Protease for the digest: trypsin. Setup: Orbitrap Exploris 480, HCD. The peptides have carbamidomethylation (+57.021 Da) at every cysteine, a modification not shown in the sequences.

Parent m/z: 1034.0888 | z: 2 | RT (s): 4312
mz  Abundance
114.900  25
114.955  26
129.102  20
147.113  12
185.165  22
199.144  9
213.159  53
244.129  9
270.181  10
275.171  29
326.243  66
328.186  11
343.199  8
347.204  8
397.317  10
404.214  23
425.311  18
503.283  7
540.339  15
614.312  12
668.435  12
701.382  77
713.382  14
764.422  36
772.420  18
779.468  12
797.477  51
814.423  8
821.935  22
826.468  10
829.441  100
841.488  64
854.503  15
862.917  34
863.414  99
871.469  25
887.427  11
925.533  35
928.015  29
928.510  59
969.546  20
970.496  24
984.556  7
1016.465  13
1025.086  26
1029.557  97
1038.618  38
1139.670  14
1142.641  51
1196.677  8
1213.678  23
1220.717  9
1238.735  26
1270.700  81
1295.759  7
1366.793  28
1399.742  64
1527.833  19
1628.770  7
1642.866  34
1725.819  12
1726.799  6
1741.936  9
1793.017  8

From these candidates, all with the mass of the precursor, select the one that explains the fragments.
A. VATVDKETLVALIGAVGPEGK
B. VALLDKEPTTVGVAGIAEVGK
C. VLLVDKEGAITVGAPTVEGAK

Choice C, VLLVDKEGAITVGAPTVEGAK. Matched b and y ions stand at 2 for A, 3 for B and 35 for C.

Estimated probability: 99%
Fragment annotation: y1-18 129.102; y1 147.113; a2 185.165; b2 213.159; int DK 244.129; y3 275.171; b3 326.243; int LVD 328.186; int VDK 343.199; a4 397.317; y4 404.214; b4 425.311; y5 503.283; b5 540.339; b6 668.435; y7 701.382; y16^2 764.422; y8 772.420; b7-18 779.468; b7 797.477; y17^2 821.935; y9 829.441; b8 854.503; y18^2 871.469; b9 925.533; y19^2 928.015; y10 928.510; y20^2 984.556; parent-18^2 1025.086; y11 1029.557; b10 1038.618; b11 1139.670; y12 1142.641; y13 1213.678; b12-18 1220.717; b12 1238.735; y14 1270.700; b13 1295.759; b14 1366.793; y15 1399.742; y16 1527.833; y17 1642.866; y18 1741.936; b18 1793.017
Further peaks fit a co-eluting peptide: VVVDAGDSQNLQPGQIVTAR/2 at m/z 1034.04, with b2 199.144; y3 347.204; y8 841.488; y9 969.546; y11 1196.677